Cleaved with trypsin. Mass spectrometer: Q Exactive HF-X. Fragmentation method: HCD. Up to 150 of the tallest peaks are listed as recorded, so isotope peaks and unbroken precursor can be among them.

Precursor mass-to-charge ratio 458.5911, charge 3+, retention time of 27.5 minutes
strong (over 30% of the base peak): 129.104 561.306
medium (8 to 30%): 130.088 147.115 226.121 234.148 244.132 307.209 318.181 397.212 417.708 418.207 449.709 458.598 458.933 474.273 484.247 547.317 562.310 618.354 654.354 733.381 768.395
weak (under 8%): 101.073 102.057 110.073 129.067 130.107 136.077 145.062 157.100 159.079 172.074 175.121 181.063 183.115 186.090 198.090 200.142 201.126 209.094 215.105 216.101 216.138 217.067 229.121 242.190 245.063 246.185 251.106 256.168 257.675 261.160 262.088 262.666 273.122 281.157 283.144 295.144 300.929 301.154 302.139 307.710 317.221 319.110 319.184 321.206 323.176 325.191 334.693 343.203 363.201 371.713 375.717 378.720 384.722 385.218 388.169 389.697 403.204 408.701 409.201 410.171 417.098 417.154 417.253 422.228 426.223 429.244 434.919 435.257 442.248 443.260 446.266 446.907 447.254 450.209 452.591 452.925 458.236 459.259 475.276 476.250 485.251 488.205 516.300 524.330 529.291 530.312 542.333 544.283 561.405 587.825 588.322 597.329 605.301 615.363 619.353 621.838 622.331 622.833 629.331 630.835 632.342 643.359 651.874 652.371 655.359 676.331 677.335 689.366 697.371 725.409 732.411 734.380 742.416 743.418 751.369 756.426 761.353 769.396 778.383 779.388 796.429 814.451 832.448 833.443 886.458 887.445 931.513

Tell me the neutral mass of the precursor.
Applying (m/z − 1.00728) × 3 yields 1372.751 Da.

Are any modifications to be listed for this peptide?
No modification to report.

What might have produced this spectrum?
#1 IKVETNGASGVGNK [near certain, 99%]

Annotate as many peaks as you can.
102.057 = imm(E), 129.104 = y1-H2O, 130.088 = y1-NH3, 130.107 = y1-H2O 13C, 147.115 = y1, 198.090 = GAS-H2O internal, 216.101 = GAS internal, 242.190 = b2, 244.132 = y2-NH3, 261.160 = y2, 273.122 = TNG internal, 281.157 = y6 2+, 301.154 = y3-NH3, 318.181 = y3, 319.184 = y3 13C, 334.693 = b6-NH3 2+, 343.203 = b6 2+, 363.201 = b7-NH3 2+, 371.713 = b7 2+, 417.253 = y4, 452.591 = p-H2O 3+, 452.925 = p-H2O 3+ 13C, 474.273 = y5, 475.276 = y5 13C, 544.283 = y6-NH3, 561.306 = y6, 562.310 = y6 13C, 621.838 = y13-H2O 2+, 622.331 = y13-NH3 2+, 622.833 = y13-NH3 2+ 13C, 630.835 = y13 2+, 632.342 = y7, 689.366 = y8, 742.416 = b7, 743.418 = b7 13C, 796.429 = b8-NH3
Probably mixed in: AKDKVVDATEAVK, 3+, precursor 458.60. Ions: 200.142 = b2, 246.185 = y2, 317.221 = y3, 446.266 = y4, 542.333 = b5, 547.317 = y5, 618.354 = y6, 733.381 = y7, 832.448 = y8